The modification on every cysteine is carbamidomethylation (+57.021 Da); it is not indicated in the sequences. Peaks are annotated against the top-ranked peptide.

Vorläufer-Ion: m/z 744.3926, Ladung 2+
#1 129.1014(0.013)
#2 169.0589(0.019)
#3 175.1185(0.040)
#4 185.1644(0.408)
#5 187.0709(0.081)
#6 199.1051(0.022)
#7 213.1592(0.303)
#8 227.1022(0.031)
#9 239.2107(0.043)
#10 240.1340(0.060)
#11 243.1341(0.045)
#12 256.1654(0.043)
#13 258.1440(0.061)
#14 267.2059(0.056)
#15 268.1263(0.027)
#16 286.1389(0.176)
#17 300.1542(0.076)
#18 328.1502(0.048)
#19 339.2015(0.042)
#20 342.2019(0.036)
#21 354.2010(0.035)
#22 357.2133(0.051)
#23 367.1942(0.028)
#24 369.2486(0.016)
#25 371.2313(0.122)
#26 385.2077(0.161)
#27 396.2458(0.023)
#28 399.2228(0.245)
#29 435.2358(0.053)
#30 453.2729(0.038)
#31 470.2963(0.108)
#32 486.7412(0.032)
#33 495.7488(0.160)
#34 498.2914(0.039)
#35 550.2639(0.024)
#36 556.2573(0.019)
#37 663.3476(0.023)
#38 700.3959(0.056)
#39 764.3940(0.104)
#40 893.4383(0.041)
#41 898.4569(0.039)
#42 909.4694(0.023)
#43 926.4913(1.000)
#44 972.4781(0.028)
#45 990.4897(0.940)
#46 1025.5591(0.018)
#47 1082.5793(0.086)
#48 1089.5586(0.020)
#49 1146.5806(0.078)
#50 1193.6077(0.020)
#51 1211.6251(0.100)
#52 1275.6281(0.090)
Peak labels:
  926.4913 y8-CH4SO
  990.4897 y8
  185.1644 a2
  213.1592 b2
  399.2228 b4
  286.1389 internal EGV
  495.7488 y8 2+
  470.2963 a5
  764.3940 y6
  1211.6251 y11-CH4SO
  1275.6281 y11
  1082.5793 y10-CH4SO
  187.0709 internal EG
  1146.5806 y10
  300.1542 internal IEG
  700.3959 y6-CH4SO
  435.2358 y3
  328.1502 internal PET
  243.1341 internal IE
  893.4383 y7
  175.1185 y1
  498.2914 b5
  342.2019 b3
  486.7412 y8-H2O 2+
  227.1022 internal PE
  972.4781 y8-H2O
  268.1263 internal EGV-H2O
  550.2639 y4
  663.3476 y5
  199.1051 internal PE-CO
  1089.5586 y9
  169.0589 internal EG-H2O
  556.2573 internal PETLD
  1025.5591 y9-CH4SO
Call: VIEGVPETLDM(ox)LR [firm, 99%]
Mods: oxidation on M11
Error: +0.3 ppm
Explained intensity: 84%
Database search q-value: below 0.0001
Observed mass: 1486.771 Da

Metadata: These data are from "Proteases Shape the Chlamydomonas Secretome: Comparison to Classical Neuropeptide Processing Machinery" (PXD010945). Sample species: Chlamydomonas reinhardtii. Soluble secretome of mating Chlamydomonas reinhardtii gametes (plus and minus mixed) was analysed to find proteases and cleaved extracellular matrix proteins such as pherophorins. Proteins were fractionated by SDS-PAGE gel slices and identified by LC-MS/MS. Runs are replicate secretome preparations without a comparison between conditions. Experimental condition: material: soluble secretome of mating gametes; extract: SDS-PAGE gel slice, tryptic digest. Digestion protease: trypsin. Instrument for these spectra: Orbitrap Fusion.